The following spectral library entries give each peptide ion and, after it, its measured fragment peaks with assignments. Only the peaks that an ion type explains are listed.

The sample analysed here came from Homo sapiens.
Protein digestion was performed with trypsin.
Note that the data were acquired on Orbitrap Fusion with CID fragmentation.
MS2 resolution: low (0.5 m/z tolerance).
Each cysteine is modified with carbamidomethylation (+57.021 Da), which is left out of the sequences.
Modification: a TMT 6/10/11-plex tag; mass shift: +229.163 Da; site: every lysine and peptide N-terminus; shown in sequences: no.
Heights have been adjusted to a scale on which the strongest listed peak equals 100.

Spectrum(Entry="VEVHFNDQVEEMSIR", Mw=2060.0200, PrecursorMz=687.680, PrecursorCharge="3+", peak_list=[(347.7, 16, "b(4)++"), (430.2, 8, "a(2)"), (458.3, 19, "b(2)"), (478.5, 15, "b(6)++"), (489.3, 16, "y(4)-NH3"), (506.3, 9, "y(4)"), (535.9, 31, "b(7)++"), (557.4, 23, "b(3)"), (578.7, 7, "y(14)+++"), (599.9, 30, "b(8)++"), (649.6, 22, "b(9)++"), (666.5, 100, "a(4)"), (694.4, 9, "b(4)"), (764.3, 24, "y(6)"), (778.5, 16, "b(11)++"), (802.5, 20, "y(13)++"), (844.0, 14, "b(12)++"), (863.3, 14, "y(7)")])
Reliability: 0.99